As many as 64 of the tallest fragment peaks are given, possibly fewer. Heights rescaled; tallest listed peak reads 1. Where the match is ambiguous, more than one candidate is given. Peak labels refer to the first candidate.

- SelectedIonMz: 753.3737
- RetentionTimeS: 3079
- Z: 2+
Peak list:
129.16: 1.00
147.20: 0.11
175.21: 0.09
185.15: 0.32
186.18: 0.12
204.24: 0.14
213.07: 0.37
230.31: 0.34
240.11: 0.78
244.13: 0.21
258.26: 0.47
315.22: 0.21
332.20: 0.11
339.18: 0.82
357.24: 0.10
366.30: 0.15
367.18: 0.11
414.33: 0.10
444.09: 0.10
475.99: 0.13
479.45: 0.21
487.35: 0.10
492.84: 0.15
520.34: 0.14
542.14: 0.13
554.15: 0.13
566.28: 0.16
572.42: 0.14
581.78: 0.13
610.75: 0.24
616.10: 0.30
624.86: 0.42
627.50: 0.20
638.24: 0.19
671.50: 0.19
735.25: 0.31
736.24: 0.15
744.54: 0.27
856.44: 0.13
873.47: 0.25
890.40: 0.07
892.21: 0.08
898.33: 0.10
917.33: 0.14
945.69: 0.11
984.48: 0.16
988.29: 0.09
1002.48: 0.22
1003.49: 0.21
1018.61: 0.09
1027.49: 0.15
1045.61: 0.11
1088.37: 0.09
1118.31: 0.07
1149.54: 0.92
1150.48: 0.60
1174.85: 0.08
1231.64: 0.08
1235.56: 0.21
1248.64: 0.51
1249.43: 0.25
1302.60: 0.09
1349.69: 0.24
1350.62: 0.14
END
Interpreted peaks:
y1 +K: 147.20
y2 +G: 204.24
y3 +Q: 332.20
y4 +F: 479.45
y7 +QEH: 873.47
y8 +E: 1002.48
y9 +F: 1149.54
y10 +V: 1248.64
y10²⁺: 624.86
y11 +T: 1349.69
b2 +(+57.02)-VT: 258.26
b3 +V: 357.24
b7: 890.40
b8 +H: 1027.49
b10 +FQ: 1302.60
y3-NH3: 315.22
y7-NH3: 856.44
y8-H2O: 984.48
y10-NH3: 1231.64
b2-H2O: 240.11
b3-H2O: 339.18
a1: 129.16
a2: 230.31
parent-H2O²⁺: 744.54
y9 iso1: 1150.48
y11 iso1: 1350.62
Candidate peptides: {"(+57.02)-VTVFEQEHFQGK": "tentative"}
Precursor neutral mass: 1504.733 Da

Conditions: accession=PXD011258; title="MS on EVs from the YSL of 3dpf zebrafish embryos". Source species: Danio rerio. The study characterises extracellular vesicles (exosomes) in zebrafish using CD63-pHluorin as a marker. EVs from cultured zebrafish fibroblasts were profiled first. Then EVs from dissociated 3 dpf embryos expressing CD63-pHluorin in the yolk syncytial layer were enriched by GFP-trap and compared with a background pull-down from non-expressing control embryos. The sample: material: extracellular vesicles. Proteins were proteolysed with trypsin. Fragmentation by HCD; spectra measured on LTQ Orbitrap. The fragment scans are low resolution (about ±0.5 m/z).